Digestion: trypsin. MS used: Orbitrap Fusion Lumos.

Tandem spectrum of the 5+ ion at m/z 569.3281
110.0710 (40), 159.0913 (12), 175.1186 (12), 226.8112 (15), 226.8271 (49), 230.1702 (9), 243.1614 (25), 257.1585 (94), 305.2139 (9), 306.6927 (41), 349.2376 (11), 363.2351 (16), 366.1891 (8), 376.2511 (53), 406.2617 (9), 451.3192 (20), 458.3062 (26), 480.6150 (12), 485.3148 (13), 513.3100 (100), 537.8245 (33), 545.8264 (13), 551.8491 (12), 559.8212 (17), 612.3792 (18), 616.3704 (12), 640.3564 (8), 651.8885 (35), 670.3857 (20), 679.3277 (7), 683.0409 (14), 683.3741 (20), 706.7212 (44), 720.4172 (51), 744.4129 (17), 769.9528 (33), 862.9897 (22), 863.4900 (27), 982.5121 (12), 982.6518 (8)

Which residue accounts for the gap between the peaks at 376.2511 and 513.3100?
The observed gap, 137.0589, agrees with the residue mass of histidine (H), 137.0589.

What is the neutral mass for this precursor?
Applying (m/z − 1.00728) × 5 yields 2841.604 Da.

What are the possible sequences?
[+304.2071]-AHVIAGAGHWVHAEK[+304.2071]PDAVLR (99%)

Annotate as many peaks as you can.
imm H 110.0710 | imm W 159.0913 | y1 175.1186 | b2^2 257.1585 | cleaved tag 305.2139 | b3^2 306.6927 | b4^2 363.2351 | b1 376.2511 | y4 458.3062 | y10^3 480.6150 | a2 485.3148 | b2 513.3100 | y7^2 551.8491 | b9^2 559.8212 | b3 612.3792 | y8^2 616.3704 | y14^3 640.3564 | y9^2 651.8885 | y6 670.3857 | y16^3 683.0409 | y16^3 M+1 683.3741 | y17^3 706.7212 | y10^2 720.4172 | y18^3 744.4129 | y11^2 769.9528 | y12^2 862.9897 | y12^2 M+1 863.4900

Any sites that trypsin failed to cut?
None were missed.

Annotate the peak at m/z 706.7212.
m/z 706.7212 is y17^3: the last 17 residues (AGAGHWVHAEKPDAVLR), charge 3+.

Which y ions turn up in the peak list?
y1, y4, y6, y7, y8, y9, y10, y11, y12, y14, y16, y17 and y18.